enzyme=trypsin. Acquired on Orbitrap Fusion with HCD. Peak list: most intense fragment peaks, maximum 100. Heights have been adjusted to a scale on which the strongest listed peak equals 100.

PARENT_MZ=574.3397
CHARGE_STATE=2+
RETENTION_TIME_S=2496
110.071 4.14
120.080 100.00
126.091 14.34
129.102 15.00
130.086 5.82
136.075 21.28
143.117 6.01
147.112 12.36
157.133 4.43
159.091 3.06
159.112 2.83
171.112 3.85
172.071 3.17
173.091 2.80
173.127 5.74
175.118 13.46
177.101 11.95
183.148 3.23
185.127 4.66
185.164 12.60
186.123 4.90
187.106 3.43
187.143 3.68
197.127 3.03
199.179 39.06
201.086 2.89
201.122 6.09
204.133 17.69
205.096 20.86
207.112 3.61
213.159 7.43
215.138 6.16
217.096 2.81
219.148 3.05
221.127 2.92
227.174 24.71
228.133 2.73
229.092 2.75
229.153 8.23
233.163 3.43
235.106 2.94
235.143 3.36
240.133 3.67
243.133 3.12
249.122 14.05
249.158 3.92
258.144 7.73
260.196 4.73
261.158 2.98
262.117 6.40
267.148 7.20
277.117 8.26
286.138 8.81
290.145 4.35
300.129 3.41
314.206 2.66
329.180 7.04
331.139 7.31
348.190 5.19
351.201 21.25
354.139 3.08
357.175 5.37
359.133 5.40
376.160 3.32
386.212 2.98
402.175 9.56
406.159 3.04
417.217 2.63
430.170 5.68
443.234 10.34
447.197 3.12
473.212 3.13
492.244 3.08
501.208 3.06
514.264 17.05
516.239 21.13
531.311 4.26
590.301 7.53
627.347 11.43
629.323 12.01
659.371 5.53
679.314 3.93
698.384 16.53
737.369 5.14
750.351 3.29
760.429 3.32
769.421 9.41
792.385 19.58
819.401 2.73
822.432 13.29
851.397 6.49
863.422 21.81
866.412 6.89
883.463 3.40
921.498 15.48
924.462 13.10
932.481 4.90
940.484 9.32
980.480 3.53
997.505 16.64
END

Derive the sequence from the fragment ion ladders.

Neutral precursor mass: 1146.665 Da, from m/z 574.3397 at charge 2+.

Reading from the C-terminal end, the y series starts at water plus a proton (19.018):
y1 147.112: +128.094 = K
y2 260.196: +113.084 = L/I
y 531.311: +271.115 = perhaps D + R (order unknown)
y 659.371: +128.060 = Q
y 822.432: +163.061 = Y
y 921.498: +99.066 = V
Gap from the last y ion to MH+: 226.17 = possibly L/I + L/I

These steps get as far as [gap 226.17]VYQ[gap 271.115]LK, leaving the gaps open. Leu and Ile weigh the same, so both are written L.

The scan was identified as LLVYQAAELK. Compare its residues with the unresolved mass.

226.17 = LL (calculated 226.168)
271.115 = AAE (calculated 271.117)
Its calculated mass is 1146.665 Da, and the precursor gives 1146.665.

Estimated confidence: 99%
Annotated peaks: 199.179 a2 | 227.174 b2 | 136.075 immonium Y | 921.498 y8 | 129.102 y1-H2O | 822.432 y7 | 147.112 y1 | 130.086 y1-NH3 | 659.371 y6 | 260.196 y2 | 531.311 y5